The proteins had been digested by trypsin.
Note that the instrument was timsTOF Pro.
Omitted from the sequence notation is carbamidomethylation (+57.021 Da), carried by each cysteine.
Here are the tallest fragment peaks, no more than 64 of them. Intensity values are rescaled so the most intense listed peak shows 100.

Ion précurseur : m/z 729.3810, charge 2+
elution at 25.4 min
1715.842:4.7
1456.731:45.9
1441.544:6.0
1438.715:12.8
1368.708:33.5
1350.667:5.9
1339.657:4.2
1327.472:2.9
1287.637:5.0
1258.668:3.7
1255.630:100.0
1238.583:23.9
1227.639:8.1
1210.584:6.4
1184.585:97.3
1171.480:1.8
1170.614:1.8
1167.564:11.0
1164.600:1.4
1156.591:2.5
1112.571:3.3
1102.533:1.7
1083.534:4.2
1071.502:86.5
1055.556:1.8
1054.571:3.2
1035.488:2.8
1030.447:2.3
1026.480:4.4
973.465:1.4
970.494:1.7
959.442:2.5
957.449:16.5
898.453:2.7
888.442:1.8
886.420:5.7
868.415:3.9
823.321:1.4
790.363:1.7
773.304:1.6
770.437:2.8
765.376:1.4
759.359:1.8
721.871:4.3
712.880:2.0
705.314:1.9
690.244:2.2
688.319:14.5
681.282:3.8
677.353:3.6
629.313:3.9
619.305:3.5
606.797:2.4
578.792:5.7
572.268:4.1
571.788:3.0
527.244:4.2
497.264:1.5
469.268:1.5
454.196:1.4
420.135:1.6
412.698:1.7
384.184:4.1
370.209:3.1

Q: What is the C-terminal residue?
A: Alanine, A.

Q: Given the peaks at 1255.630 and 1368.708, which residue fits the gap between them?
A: Measured gap 113.078 versus residue mass 113.084: a match to leucine or isoleucine (L/I).

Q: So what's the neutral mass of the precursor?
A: The value is 1456.747 Da, the product of (m/z − 1.00728) and 2.

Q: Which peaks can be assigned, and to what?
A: 770.437 [y8], 688.319 [b6], 886.420 [b8], 957.449 [b9], 1071.502 [b10], 1184.585 [b11], 1255.630 [b12], 1368.708 [b13], 384.184 [b7-H2O²⁺], 868.415 [b8-H2O], 527.244 [b10-H2O²⁺], 1167.564 [b11-NH3], 1238.583 [b12-NH3], 619.305 [b12-H2O²⁺], 1156.591 [a11], 370.209 [int ANIA]

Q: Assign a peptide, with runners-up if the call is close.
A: {"IRDDTSPTANIAIA": "99%"}

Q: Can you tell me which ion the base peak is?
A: The peak at m/z 1255.630 is assigned to b12, which represents the first 12 residues (IRDDTSPTANIA), charge 1+.

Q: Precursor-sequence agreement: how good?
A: The mass error is -3.2 ppm, as the calculated m/z is 729.3834.